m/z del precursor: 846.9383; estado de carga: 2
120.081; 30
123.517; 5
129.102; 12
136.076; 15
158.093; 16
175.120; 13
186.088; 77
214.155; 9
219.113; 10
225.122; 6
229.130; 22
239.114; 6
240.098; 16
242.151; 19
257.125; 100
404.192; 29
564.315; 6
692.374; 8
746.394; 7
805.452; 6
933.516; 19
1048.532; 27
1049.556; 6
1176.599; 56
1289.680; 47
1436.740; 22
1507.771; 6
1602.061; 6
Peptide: NAAFIQDQLQFLER
P(correct): 0.99
Mods: none; Molecular formula: C76H117N21O23; Monoisotopic mass: 1691.8631 Da; Intensity explained: 91%; Cleavages seen: 10 of 13; Taxon: Bacillus subtilis; Order taken from the database: N1-A2, F11-E13
Peaks accounted for:
- 175.12: y1 +R
- 564.32: y4 +FLE
- 692.37: y5 +Q
- 805.45: y6 +L
- 933.52: y7 +Q
- 1048.53: y8 +D
- 1176.60: y9 +Q
- 1289.68: y10 +I
- 1436.74: y11 +F
- 1507.77: y12 +A
- 186.09: b2 +NA
- 257.13: b3 +A
- 404.19: b4 +F
- 239.11: b3-H2O
- 240.10: b3-NH3
- 158.09: a2
- 229.13: a3
- 214.16: int(IQ-CO)
- 219.11: int(AF)
- 242.15: int(IQ)
- 120.08: imm F

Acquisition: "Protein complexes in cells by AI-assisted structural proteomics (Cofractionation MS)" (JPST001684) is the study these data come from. The sample originates from Bacillus subtilis subsp. subtilis str. 168. The peptides result from digestion with trypsin. These spectra were measured on Q Exactive.